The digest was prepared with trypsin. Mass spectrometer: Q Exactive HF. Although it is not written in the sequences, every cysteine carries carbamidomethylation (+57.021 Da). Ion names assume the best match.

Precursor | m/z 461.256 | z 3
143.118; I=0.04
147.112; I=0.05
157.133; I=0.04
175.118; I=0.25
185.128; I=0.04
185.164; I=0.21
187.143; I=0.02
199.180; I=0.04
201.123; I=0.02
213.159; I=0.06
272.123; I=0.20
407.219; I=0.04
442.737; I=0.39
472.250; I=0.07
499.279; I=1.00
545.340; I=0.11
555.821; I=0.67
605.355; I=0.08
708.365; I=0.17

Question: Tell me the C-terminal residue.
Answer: Arginine, R.

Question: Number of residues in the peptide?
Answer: The peptide has 13 residues.

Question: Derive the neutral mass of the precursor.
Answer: Taking the proton mass 1.00728 off the m/z and then multiplying by 3 gives 1380.746 Da.

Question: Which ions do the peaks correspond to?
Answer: y1 +R 175.118 | y4 +PAE 472.250 | y7(2+) +ANR 407.219 | y8(2+) +A 442.737 | y9(2+) +L 499.279 | y10(2+) +I 555.821 | y11(2+) +V 605.355 | b3 +GDV 272.123 | LA-28 internal 157.133 | LA internal 185.128 | VI-28 internal 185.164 | VI internal 213.159

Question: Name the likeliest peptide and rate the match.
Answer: GDVILAANRPAER, very strong, 99%